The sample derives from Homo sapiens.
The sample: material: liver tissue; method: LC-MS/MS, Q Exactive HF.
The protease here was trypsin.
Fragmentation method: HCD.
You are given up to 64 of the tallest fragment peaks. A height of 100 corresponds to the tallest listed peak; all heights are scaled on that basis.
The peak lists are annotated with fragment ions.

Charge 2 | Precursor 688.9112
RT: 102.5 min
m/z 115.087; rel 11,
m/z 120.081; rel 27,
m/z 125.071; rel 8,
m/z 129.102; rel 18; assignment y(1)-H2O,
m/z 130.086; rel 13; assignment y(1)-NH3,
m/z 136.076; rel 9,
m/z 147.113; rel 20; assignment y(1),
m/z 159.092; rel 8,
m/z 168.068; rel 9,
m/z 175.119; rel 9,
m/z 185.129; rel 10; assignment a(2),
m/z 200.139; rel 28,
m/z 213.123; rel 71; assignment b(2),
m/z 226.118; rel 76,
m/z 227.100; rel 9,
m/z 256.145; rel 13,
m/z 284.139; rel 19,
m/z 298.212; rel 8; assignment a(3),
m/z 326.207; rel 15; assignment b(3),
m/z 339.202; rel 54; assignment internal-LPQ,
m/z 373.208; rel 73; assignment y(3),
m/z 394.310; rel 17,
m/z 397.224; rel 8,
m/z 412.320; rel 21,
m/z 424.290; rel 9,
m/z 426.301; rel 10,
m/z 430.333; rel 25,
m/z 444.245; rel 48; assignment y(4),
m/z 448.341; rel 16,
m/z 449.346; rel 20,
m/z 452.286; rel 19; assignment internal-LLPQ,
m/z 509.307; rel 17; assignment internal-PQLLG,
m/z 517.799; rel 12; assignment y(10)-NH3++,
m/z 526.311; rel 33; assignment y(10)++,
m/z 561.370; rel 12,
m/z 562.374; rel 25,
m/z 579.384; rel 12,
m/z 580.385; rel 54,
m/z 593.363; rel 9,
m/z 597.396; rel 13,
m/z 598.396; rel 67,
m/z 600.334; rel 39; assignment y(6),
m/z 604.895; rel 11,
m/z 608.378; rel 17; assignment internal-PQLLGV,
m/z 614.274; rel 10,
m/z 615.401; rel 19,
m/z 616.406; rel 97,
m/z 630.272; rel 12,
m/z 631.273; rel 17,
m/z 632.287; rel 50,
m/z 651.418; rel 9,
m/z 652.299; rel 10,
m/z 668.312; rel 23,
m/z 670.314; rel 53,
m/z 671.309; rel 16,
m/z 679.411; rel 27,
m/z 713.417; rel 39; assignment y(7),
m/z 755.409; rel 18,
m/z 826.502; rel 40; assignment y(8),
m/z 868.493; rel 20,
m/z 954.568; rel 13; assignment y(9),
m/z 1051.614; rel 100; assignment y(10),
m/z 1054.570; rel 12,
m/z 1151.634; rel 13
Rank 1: (+42.01)-GLLPQLLGVAPEK - 0.50; alternatively (+42.01)-GLIPQLIGVAPEK - 0.50
Mass alone cannot separate the I and L versions.